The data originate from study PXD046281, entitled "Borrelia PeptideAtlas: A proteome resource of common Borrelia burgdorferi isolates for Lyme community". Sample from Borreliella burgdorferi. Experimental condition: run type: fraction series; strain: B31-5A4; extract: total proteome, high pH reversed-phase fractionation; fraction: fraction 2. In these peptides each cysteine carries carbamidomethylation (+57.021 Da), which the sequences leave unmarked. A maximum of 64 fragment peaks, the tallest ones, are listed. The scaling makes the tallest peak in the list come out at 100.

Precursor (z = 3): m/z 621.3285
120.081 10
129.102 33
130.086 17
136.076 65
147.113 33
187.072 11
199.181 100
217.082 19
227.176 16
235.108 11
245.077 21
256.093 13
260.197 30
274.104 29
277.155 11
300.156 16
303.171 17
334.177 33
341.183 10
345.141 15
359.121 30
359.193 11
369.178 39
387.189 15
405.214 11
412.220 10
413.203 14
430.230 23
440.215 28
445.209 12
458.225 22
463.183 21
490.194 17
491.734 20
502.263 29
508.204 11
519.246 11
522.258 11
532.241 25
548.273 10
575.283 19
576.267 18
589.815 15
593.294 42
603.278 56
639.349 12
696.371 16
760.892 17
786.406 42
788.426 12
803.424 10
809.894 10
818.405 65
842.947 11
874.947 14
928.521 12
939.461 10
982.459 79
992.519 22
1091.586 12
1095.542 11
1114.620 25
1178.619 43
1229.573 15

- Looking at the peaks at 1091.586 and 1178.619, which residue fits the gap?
  The gap is 87.033, which matches serine (S), residue mass 87.032.

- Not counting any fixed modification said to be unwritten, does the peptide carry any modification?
  Yes; oxidation on M14.

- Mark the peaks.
  - y1 +K, 147.113
- y2 +L, 260.197
- y4 +DM[Oxidation], 522.258
- y8, 992.519
- y9 +V, 1091.586
- y10 +S, 1178.619
- y10 2+, 589.815
- y11 2+ +V, 639.349
- y12 2+ +N, 696.371
- y13 2+ +E, 760.892
- y14 2+ +D, 818.405
- y15 2+ +I, 874.947
- b2 +LI, 227.176
- y1-H2O, 129.102
- y1-NH3, 130.086
- y8-CH4SO, 928.521
- y10-CH4SO, 1114.620
- y14-CH4SO 2+, 786.406
- y14-NH3 2+, 809.894
- y15-CH4SO 2+, 842.947
- a2, 199.181
- int. DEN, 359.121

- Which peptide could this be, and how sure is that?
  LIDENVSVSNRIDM[Oxidation]LK
Estimated confidence: 0.99